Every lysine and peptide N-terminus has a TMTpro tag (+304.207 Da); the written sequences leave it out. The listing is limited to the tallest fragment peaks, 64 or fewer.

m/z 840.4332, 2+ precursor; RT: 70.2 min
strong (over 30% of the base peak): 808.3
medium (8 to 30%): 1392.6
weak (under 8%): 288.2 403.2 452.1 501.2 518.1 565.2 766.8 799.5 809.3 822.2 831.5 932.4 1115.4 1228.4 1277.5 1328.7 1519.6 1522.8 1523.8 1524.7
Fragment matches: y(2) at 288.2, y(3) at 403.2, b(1) at 452.1, y(4) at 518.1, b(2) at 565.2, p-H2O++ at 831.5, b(6) at 932.4, y(10) at 1115.4, b(9) at 1277.5, b(10) at 1392.6
What it could be:
1. M[Oxidation]LPQAATEDDIR | 0.99
Modifications: oxidation on M1; Formula: C64[13C]7H119N17[15N]2O25S; Theoretical neutral mass: 1678.8521 Da; Matched intensity: 23%; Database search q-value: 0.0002; Taxon: Homo sapiens; Residues whose order the peaks leave open: P3-A6, T7-E8, I11-R12

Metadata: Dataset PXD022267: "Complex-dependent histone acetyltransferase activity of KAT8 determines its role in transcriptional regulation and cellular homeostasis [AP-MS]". The sample comes from Homo sapiens. Recorded for this sample: strain: THP-1; material: cells, anti-FLAG immunoprecipitate; treatment: anti-FLAG pull-down; mixed bait: parental, FLAG-KANSL2, FLAG-KANSL3, FLAG-KAT8. Digestion protease: trypsin. Recorded with CID fragmentation (instrument: Orbitrap Fusion Lumos). The fragment scans are low resolution (about ±0.5 m/z).